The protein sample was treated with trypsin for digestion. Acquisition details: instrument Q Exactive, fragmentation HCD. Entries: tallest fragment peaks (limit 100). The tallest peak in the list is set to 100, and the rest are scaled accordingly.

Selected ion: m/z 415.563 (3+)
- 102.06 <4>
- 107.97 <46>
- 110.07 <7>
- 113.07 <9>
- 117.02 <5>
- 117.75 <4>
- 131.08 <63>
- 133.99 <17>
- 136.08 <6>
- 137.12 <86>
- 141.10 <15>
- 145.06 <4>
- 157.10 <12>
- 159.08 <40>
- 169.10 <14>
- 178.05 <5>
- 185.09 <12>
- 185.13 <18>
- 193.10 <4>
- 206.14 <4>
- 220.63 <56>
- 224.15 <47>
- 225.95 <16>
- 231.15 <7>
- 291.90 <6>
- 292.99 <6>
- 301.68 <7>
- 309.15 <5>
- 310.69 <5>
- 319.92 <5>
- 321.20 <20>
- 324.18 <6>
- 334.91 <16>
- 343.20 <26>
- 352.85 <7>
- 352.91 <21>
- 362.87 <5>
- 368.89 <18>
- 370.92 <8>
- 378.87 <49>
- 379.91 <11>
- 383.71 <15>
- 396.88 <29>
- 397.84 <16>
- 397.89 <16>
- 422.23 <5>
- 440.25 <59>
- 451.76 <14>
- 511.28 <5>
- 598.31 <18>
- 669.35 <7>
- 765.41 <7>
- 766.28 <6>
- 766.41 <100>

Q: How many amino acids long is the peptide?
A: Residue count: 13.

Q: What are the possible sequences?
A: ASPSK[Label:13C(6)15N(2)]PASAPASR[Label:13C(6)15N(4)] - near certain

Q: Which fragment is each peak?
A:
m/z 131.08: a2
m/z 141.10: internal-PA-CO
m/z 157.10: internal-SP-CO
m/z 159.08: b2
m/z 169.10: internal-PA
m/z 185.09: internal-SP
m/z 185.13: y1
m/z 206.14: internal-SK[Label:13C(6)15N(2)]-H2O
m/z 220.63: y4 2+
m/z 224.15: internal-SK[Label:13C(6)15N(2)]
m/z 321.20: internal-PSK[Label:13C(6)15N(2)]
m/z 324.18: b7 2+
m/z 343.20: y3
m/z 362.87: y11 3+
m/z 383.71: y8 2+
m/z 440.25: y4
m/z 451.76: y9 2+
m/z 511.28: y5
m/z 598.31: y6
m/z 669.35: y7
m/z 766.41: y8